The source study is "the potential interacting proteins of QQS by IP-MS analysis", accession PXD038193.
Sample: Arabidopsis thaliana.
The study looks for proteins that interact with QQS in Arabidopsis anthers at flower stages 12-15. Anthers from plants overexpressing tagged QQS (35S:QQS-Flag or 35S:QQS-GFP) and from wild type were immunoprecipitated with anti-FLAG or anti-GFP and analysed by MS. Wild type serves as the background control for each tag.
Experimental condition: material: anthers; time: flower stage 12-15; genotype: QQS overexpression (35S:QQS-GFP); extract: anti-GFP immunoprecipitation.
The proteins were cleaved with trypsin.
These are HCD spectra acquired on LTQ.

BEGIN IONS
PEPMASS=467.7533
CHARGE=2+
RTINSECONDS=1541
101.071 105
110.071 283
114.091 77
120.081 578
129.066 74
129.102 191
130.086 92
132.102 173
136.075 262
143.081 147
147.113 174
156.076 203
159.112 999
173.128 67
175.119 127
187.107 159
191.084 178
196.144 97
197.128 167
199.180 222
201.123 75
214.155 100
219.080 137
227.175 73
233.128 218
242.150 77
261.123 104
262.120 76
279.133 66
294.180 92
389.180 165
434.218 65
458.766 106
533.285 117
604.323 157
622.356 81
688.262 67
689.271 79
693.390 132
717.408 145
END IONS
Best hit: FNVQELGK
Match probability: 90%
Mass error: +0.1 ppm; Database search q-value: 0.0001; Observed mass: 933.492 Da; Order taken from the database: F1-N2, V3-G7
What each peak is: 101.071 Q immonium | 120.081 F immonium | 129.102 y1-18 | 130.086 y1-17 | 147.113 y1 | 187.107 y2-17 | 262.120 b2